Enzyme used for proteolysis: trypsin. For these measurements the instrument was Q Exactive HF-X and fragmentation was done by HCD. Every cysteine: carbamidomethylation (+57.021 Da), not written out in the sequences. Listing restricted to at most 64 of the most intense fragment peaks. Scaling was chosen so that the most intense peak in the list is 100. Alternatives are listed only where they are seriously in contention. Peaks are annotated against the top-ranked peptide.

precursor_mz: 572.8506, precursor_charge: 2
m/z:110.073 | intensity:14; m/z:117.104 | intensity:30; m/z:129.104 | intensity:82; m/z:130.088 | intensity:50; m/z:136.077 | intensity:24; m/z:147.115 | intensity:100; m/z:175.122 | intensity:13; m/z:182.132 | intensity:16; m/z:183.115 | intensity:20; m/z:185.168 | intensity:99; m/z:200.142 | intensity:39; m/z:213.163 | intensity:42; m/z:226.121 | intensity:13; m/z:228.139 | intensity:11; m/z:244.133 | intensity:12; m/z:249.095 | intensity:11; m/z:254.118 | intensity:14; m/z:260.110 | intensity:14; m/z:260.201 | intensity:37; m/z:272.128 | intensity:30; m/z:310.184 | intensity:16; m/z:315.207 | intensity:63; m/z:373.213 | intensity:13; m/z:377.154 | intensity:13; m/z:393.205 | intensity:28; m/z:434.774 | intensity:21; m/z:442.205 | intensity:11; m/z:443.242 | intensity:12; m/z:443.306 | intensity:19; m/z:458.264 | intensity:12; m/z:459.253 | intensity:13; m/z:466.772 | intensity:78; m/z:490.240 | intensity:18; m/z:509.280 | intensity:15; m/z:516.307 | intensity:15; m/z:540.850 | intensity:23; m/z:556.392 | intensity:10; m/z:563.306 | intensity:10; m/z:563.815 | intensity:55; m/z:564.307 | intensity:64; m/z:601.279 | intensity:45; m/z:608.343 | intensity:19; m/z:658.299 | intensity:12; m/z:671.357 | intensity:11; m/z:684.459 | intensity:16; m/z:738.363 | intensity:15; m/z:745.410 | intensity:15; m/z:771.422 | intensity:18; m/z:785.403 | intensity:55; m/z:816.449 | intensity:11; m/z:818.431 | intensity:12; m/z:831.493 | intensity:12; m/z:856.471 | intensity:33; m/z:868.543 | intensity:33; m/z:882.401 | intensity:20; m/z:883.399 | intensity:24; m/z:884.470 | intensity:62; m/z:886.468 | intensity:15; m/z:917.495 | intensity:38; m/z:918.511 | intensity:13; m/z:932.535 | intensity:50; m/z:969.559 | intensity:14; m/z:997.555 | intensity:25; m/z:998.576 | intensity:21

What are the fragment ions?
147.115 is y1 | 185.168 is a2 | 129.104 is y1-H2O | 466.772 is y8++ | 315.207 is y3 | 130.088 is y1-NH3 | 932.535 is y8 | 213.163 is b2 | 200.142 is y2-H2O | 868.543 is y8-CH4SO | 540.850 is prec-CH4SO++ | 434.774 is y8-CH4SO++ | 998.576 is b9 | 443.306 is y4 | 490.240 is int. TM(ox)QI | 516.307 is y9++ | 377.154 is int. TM(ox)Q | 831.493 is y7 | 458.264 is y8-NH3++ | 443.242 is b4-H2O | 556.392 is y5

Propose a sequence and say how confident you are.
IVTM(ox)QIKPAK
Confidence: near certain
Next best: -
Probable second peptide in the scan: QVTAHVQAYK/2 at m/z 572.82, with 228.139 is b2 | 509.280 is y4 | 745.410 is y6 | 816.449 is y7 | 917.495 is y8